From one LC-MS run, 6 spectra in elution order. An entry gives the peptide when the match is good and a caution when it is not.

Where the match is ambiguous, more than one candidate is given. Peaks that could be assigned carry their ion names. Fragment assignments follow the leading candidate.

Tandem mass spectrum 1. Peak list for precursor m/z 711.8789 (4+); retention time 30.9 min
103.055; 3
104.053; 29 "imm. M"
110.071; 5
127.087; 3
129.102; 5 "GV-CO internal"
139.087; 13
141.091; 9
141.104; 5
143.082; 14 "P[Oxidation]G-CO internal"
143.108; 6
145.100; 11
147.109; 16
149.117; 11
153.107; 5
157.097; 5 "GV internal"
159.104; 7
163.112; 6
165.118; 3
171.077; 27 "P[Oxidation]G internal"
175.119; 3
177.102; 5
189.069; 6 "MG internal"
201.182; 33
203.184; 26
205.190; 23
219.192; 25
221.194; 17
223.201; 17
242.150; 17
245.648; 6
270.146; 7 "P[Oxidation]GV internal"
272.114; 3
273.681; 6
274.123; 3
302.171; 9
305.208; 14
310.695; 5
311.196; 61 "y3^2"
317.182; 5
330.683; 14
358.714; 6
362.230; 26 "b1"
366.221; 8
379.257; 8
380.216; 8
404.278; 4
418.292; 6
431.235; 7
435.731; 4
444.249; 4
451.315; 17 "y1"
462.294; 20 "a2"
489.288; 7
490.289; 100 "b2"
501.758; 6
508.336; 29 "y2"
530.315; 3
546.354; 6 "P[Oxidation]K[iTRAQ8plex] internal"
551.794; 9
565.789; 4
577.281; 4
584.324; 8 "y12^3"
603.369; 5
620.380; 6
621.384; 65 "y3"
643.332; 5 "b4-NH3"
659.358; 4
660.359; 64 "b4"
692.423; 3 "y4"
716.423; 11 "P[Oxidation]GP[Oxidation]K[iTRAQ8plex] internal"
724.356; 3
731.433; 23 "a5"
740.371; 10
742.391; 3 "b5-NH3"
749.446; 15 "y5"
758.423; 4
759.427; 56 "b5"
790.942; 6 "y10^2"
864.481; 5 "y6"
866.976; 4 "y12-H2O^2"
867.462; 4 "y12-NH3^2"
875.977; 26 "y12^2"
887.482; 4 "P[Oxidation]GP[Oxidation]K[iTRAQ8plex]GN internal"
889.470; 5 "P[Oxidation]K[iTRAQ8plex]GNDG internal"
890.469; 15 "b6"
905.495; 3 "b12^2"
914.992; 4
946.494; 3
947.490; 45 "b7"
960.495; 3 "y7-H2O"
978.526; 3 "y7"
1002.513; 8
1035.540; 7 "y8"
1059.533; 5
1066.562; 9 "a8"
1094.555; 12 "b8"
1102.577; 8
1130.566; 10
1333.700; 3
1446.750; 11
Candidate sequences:
* [iTRAQ8plex]-GQP[Oxidation]GVMGFP[Oxidation]GP[Oxidation]K[iTRAQ8plex]GNDGAP[Oxidation]GK[iTRAQ8plex] - 0.75

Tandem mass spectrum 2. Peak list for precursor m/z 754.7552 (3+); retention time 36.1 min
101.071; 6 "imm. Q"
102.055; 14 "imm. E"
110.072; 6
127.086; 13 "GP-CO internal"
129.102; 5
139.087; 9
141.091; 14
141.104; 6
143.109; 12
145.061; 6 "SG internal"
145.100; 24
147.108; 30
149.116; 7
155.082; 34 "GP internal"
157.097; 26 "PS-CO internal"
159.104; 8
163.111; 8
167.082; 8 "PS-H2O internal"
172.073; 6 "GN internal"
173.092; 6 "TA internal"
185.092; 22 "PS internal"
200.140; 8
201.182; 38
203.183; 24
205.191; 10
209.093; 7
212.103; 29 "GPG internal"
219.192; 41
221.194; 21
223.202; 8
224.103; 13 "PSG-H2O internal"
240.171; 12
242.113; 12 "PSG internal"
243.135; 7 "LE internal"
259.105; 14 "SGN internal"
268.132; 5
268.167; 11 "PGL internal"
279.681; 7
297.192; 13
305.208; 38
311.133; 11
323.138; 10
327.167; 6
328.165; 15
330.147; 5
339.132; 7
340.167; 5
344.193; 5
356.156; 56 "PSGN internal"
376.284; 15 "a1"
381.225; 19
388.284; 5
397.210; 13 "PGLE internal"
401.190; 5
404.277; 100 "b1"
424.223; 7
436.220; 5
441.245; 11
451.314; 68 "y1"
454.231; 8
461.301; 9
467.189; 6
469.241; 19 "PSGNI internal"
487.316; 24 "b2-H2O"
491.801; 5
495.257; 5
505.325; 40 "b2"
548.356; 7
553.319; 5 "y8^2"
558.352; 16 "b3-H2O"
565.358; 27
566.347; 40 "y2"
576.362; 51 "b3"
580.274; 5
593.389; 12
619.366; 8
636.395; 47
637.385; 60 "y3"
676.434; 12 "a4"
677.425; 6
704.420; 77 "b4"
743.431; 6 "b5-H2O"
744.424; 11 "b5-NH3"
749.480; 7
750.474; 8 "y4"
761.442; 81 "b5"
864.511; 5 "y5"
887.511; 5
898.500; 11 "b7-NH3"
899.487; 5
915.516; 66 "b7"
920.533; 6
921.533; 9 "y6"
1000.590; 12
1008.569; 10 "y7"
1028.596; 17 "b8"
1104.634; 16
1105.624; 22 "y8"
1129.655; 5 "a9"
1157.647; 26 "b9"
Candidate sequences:
* [iTRAQ8plex]-VTAQGPGLEPSGNIAN[Deamidated]K[iTRAQ8plex] - 0.65
* [iTRAQ8plex]-VTAQGPGLEPSGN[Deamidated]IANK[iTRAQ8plex] - 0.35
The site of the modification is ambiguous.

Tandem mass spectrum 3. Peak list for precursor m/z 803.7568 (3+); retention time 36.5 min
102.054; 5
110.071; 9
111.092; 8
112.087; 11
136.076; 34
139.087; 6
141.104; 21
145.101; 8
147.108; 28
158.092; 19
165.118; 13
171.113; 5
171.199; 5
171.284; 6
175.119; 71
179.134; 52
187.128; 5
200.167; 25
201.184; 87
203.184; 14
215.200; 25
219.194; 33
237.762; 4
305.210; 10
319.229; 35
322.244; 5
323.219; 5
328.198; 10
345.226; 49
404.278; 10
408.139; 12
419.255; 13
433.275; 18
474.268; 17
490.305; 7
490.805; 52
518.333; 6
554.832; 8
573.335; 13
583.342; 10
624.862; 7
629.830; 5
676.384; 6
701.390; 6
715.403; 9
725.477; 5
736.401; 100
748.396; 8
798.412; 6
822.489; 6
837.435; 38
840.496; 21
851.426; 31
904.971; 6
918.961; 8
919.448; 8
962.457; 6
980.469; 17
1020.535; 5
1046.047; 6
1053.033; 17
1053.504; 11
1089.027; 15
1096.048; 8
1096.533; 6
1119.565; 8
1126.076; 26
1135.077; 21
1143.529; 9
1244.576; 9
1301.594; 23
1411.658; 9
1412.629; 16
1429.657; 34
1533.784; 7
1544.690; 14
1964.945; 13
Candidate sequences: unidentified

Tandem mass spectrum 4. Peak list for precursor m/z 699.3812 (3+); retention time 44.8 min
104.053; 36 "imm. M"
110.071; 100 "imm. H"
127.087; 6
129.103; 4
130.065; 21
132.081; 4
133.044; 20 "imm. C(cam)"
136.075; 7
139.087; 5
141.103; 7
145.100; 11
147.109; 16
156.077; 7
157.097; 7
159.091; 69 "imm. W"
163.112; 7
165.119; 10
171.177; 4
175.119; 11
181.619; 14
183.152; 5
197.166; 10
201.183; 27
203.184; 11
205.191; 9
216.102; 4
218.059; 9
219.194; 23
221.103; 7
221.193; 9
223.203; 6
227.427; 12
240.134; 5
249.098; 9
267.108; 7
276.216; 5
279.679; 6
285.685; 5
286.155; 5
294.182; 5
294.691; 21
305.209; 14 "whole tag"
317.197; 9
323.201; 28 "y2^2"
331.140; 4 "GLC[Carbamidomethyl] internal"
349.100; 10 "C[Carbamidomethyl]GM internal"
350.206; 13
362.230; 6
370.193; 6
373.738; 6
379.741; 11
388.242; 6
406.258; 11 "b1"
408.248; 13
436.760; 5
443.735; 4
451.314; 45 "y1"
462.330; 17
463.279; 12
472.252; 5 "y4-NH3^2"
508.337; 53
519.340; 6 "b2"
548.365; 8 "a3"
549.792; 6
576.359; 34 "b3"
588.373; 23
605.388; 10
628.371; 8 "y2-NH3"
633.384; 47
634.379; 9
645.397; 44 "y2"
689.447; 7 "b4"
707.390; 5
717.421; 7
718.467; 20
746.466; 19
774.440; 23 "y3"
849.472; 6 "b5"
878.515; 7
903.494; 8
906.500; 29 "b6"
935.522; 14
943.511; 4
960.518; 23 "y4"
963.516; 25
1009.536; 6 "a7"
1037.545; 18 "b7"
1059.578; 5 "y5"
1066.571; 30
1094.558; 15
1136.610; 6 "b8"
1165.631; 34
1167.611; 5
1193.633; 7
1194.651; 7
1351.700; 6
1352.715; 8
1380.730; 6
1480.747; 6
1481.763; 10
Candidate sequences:
* [iTRAQ8plex]-TLGLC[Carbamidomethyl]GMVWEH[Carbamidomethyl]K[iTRAQ8plex] - 0.65
* [iTRAQ8plex]-TLGLC[Carbamidomethyl]GMVWE[Carbamidomethyl]HK[iTRAQ8plex] - 0.05
The site of the modification is ambiguous.

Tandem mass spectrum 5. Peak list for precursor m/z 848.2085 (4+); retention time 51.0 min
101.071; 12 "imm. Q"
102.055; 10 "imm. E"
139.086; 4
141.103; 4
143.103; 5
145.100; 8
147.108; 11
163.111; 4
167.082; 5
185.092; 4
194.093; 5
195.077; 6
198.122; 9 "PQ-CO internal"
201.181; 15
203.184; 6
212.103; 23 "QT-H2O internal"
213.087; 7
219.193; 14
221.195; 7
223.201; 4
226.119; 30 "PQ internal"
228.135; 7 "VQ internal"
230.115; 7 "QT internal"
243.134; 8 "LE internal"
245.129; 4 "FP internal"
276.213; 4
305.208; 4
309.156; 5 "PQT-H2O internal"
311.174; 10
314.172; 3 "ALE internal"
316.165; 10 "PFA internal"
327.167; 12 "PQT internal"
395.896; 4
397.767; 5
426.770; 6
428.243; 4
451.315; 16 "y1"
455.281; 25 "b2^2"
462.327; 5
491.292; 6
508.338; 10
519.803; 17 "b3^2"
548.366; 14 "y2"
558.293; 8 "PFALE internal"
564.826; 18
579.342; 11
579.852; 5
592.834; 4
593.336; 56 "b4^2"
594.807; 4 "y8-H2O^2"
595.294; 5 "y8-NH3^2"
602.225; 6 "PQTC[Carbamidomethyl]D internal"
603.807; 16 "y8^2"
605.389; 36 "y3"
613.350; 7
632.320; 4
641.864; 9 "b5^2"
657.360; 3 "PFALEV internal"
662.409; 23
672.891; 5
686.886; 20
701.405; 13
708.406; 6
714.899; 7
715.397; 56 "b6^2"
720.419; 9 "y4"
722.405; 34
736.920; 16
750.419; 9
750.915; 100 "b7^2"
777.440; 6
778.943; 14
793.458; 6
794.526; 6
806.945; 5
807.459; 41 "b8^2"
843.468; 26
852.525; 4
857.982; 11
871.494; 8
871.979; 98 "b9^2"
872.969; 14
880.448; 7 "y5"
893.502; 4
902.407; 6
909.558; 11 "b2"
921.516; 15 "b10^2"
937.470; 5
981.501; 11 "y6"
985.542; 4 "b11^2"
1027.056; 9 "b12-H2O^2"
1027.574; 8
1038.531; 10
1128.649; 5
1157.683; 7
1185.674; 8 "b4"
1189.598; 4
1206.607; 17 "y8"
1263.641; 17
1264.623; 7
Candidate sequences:
* [iTRAQ8plex]-K[iTRAQ8plex]D[Carbamidomethyl]EFPFALEVQTLPQTC[Carbamidomethyl]DGPK[iTRAQ8plex] - 0.65
* [iTRAQ8plex]-K[iTRAQ8plex]DE[Carbamidomethyl]FPFALEVQTLPQTC[Carbamidomethyl]DGPK[iTRAQ8plex] - 0.05
The site of the modification is ambiguous.

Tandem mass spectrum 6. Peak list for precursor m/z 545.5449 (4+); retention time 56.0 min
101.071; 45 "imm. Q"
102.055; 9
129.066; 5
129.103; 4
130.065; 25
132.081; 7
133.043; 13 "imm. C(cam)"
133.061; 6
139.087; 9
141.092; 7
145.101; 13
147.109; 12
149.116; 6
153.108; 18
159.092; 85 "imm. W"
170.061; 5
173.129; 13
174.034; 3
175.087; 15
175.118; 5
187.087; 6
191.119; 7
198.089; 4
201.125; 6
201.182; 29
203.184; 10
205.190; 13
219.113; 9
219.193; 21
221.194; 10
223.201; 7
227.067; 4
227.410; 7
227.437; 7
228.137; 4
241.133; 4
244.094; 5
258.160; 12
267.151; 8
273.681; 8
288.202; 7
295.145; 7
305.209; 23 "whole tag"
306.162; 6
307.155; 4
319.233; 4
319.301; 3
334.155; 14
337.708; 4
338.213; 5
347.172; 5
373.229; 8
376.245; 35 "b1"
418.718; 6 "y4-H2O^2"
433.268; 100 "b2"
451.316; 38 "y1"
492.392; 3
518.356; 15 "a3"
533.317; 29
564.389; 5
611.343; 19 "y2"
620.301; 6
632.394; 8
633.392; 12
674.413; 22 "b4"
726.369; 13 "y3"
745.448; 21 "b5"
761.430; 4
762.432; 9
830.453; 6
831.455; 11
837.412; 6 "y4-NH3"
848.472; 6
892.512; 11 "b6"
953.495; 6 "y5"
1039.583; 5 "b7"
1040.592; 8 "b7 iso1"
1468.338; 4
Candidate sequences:
* [iTRAQ8plex]-AGLQAFFWVQDC[Carbamidomethyl]K[iTRAQ8plex] via the M+1 peak - 0.99
Modified residues: an iTRAQ 8-plex tag on the N-terminus, carbamidomethylation on C12 and an iTRAQ 8-plex tag on K13; Formula: C87[13C]14H152N24[15N]2O25S

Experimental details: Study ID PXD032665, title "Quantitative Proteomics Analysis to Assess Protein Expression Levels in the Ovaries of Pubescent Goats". Species sampled: Capra hircus. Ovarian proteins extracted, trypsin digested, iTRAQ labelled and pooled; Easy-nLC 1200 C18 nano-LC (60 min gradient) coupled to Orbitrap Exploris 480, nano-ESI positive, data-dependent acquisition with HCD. Sample conditions: strain: Anhui white goat; material: ovary; itraq mix: prepubertal and pubertal ovaries. Proteins were proteolysed with trypsin.